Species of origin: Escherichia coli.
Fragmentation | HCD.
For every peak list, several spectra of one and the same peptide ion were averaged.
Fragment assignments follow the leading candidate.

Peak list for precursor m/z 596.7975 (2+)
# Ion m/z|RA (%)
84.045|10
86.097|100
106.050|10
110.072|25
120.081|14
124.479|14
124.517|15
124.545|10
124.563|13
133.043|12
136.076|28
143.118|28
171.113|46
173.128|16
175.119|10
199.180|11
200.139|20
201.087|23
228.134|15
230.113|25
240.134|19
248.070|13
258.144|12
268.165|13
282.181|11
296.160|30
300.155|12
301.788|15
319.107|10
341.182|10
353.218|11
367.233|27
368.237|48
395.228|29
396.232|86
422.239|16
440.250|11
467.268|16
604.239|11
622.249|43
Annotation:
m/z 106.050: y(1)
m/z 622.249: y(6)
m/z 171.113: b(2)
m/z 258.144: b(3)
m/z 319.107: y(3)-H2O
m/z 604.239: y(6)-H2O
m/z 240.134: b(3)-H2O
m/z 353.218: b(4)-H2O
m/z 440.250: b(5)-H2O
m/z 143.118: a(2)
m/z 86.097: imm(L/I)
m/z 133.043: imm(C(cam))
Sequence: VASISLPTSC(+57.02)AS - 90%
Matched intensity: 35% | Bond coverage: 4 of 11 | Order not shown by the fragments: V1-A2, I4-L6, P7-A11